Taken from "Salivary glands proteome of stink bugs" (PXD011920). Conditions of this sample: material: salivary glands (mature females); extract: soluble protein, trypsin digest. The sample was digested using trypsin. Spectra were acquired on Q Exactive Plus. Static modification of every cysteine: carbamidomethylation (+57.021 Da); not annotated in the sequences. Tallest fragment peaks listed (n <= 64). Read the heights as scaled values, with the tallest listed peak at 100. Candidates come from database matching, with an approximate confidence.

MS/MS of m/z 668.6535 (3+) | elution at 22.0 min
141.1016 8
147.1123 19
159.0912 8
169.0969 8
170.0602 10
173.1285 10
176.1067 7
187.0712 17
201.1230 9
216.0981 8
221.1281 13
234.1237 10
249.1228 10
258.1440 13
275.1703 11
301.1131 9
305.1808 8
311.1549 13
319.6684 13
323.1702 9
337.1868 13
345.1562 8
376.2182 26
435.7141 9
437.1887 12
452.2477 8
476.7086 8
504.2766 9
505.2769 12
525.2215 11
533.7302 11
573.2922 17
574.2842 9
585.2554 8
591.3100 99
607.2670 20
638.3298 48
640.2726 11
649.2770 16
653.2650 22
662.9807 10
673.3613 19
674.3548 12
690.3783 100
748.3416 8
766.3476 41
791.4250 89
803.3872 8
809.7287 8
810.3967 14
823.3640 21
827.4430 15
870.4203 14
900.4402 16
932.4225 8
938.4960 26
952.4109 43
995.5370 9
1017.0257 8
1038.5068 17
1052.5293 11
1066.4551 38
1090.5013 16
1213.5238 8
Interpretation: GGQGHSELGENFTVSQTQK
Match confidence: confident
Chemical formula: C83H130N26O32
Calculated monoisotopic mass: 2002.9344 Da
Error: +2.1 ppm
Backbone bonds with an ion: 13 of 18
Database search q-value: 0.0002
Stretches of unproven order: G1-H5, S6-E7
Matched peaks: 147.1123 [y1], 275.1703 [y2], 376.2182 [y3], 504.2766 [y4], 591.3100 [y5], 690.3783 [y6], 791.4250 [y7], 938.4960 [y8], 1052.5293 [y9], 437.1887 [b5], 653.2650 [b7], 766.3476 [b8], 823.3640 [b9], 952.4109 [b10], 476.7086 [b10²⁺], 1066.4551 [b11], 533.7302 [b11²⁺], 1213.5238 [b12], 607.2670 [b12²⁺], 258.1440 [y2-NH3], 574.2842 [y5-NH3], 748.3416 [b8-H2O], 525.2215 [b11-NH3²⁺], 649.2770 [b13-NH3²⁺], 662.9807 [prec-NH3³⁺], 173.1285 [internal-TV-CO], 187.0712 [internal-GE], 201.1230 [internal-TV], 216.0981 [internal-SQ], 221.1281 [internal-FT-CO], 249.1228 [internal-FT], 301.1131 [internal-GEN]